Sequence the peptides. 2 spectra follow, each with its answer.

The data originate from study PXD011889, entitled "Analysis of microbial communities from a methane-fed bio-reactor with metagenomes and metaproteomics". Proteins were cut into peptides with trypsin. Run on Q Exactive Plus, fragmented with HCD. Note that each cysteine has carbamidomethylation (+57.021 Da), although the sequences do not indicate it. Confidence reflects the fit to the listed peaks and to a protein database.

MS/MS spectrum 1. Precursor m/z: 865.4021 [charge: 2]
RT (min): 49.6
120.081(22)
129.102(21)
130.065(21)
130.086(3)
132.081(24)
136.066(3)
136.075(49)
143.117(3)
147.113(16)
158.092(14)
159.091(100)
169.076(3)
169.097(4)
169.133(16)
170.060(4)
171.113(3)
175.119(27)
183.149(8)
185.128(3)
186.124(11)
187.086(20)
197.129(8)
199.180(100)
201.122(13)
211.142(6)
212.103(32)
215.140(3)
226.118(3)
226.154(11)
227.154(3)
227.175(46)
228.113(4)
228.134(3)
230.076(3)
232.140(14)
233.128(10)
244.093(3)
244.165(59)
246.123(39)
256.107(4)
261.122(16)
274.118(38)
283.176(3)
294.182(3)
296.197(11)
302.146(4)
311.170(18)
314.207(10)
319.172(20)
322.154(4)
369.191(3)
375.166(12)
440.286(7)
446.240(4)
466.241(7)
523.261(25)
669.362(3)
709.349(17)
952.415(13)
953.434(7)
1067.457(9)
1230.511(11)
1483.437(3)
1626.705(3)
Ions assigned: 175.119 y1 +R, 232.140 y2 +G, 319.172 y3 +S, 466.241 y4 +F, 523.261 y5 +G, 1067.457 y9, 1230.511 y10 +Y, 227.175 b2 +IL, 314.207 b3 +S, 158.092 y1-NH3, 302.146 y3-NH3, 296.197 b3-H2O, 199.180 a2, 201.122 int(LS), 230.076 int(DN), 244.093 int(NE), 246.123 int(SW-CO), 256.107 int(SW-H2O), 274.118 int(SW), 120.081 immonium F, 136.075 immonium Y, 159.091 immonium W
Proposed peptides: {"ILSWYDNEWGFSGR": 0.99}
Error: +0.0 ppm
Matched intensity: 57%
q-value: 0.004
Observed mass: 1728.790 Da
Order not fixed by the main ion series: D6-W9

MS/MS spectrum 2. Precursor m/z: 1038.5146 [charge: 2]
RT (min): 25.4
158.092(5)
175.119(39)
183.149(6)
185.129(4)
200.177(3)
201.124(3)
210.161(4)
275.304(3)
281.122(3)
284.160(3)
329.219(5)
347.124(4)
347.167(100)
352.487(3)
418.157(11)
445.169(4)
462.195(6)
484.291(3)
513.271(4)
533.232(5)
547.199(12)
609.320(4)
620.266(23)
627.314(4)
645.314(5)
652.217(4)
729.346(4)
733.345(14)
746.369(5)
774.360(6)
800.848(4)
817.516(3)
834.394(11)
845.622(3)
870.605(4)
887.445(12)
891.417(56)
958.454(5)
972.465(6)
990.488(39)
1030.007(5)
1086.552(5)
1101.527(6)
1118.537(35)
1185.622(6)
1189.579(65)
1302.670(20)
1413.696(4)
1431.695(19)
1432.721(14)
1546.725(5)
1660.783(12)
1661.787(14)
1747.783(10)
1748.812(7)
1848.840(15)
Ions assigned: 175.119 y1 +R, 347.167 y3 +GD, 462.195 y4 +N[Deamidated], 533.232 y5 +A, 620.266 y6 +S, 733.345 y7 +I, 834.394 y8 +T, 891.417 y9 +G, 990.488 y10 +V, 1118.537 y11 +Q, 1189.579 y12 +A, 1302.670 y13 +I, 1431.695 y14 +E, 1546.725 y15 +D, 1660.783 y16 +N, 1747.783 y17 +S, 1848.840 y18 +T, 329.219 b3 +KVT, 645.314 b6 +SND, 774.360 b7 +E, 887.445 b8 +I, 1086.552 b10 +AQ, 1185.622 b11 +V, 158.092 y1-NH3, 445.169 y4-NH3, 972.465 y10-H2O, 1101.527 y11-NH3, 1413.696 y14-H2O, 210.161 b2-H2O, 513.271 b5-NH3, 627.314 b6-H2O, 200.177 a2, 746.369 a7, 1030.007 p-NH3^2+, 185.129 int(IA), 201.124 int(VT), 418.157 int(TSND), 1661.787 y16 13C
Proposed peptides: {"KVTSNDEIAQVGTISAN[Deamidated]GDR": 0.99}
Error: +0.7 ppm
Matched intensity: 87%
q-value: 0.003
Observed mass: 2075.015 Da
Order not fixed by the main ion series: K1-V2, G18-D19